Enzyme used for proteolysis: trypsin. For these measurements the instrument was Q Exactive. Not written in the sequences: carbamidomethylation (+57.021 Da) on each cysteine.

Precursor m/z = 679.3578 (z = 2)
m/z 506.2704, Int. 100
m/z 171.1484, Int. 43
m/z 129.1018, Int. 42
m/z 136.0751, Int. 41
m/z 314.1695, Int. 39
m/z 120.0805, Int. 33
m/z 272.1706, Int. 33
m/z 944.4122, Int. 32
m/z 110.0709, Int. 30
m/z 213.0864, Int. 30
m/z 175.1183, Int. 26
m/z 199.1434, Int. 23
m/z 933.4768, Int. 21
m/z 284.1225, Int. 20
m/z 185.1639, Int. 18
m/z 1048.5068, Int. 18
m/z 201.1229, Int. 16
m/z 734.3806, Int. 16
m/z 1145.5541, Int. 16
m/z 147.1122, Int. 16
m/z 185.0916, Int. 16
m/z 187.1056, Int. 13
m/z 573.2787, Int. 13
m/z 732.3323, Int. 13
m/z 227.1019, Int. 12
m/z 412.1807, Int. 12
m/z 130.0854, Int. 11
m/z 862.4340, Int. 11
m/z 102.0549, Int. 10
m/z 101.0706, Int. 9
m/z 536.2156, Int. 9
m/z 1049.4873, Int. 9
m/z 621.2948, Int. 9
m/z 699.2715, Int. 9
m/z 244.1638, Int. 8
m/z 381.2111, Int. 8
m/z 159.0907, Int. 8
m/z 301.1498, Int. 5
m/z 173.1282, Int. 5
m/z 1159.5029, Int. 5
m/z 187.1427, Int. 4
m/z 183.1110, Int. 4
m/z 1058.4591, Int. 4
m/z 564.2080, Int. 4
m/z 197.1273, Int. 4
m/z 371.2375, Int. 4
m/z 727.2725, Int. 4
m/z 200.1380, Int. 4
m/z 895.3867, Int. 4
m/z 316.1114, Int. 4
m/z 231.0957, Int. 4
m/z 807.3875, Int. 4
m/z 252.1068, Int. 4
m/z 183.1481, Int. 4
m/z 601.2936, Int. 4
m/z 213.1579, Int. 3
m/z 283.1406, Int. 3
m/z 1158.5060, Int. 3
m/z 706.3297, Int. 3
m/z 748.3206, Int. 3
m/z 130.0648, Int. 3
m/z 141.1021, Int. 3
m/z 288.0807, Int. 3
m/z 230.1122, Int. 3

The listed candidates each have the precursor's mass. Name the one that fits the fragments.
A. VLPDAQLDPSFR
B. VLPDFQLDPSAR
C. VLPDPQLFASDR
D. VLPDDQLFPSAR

The answer is A, VLPDAQLDPSFR.

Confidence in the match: 0.99
Peaks accounted for: {"101.0706": "Imm-Q", "120.0805": "Imm-F", "175.1183": "y(1)", "185.1639": "a(2)", "213.1579": "b(2)", "284.1225": "internal-PDA", "412.1807": "internal-PDAQ", "506.2704": "y(4)", "573.2787": "y(10)^2", "621.2948": "y(5)", "734.3806": "y(6)", "862.4340": "y(7)", "933.4768": "y(8)", "1048.5068": "y(9)", "1145.5541": "y(10)"}